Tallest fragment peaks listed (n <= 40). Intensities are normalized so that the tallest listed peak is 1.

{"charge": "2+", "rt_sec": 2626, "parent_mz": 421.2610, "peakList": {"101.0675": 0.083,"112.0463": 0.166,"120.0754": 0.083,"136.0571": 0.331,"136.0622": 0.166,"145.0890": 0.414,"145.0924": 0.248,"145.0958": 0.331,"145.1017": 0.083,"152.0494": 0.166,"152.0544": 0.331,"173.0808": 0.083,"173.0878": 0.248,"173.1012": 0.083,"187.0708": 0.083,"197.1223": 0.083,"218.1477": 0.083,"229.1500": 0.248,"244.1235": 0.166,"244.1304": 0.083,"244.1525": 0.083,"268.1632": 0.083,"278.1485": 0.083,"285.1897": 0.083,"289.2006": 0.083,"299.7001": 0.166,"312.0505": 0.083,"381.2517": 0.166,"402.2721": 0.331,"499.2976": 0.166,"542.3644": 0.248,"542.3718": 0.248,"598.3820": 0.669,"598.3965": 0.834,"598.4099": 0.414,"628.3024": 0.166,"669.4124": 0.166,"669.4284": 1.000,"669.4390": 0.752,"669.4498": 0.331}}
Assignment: TAAPVLAAK
Assignment confidence: 95%
Close rivals: n/a
Mods: none; Calculated monoisotopic mass: 840.5069 Da; Matched intensity: 31%; Cleavages seen: 4 of 8; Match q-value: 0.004; Species: Chlamydomonas reinhardtii; Observed mass: 840.507 Da; Termini: one end was not made by the enzyme
Ion assignments:
669.4284 → y7
598.3965 → y6
145.0958 → a2
402.2721 → y4
299.7001 → y6^2
381.2517 → internal APVL
218.1477 → y2
244.1304 → b3

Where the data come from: The biological source of the sample is Chlamydomonas reinhardtii. Enzymatic digestion was performed using trypsin. Instrument of acquisition: TripleTOF 5600.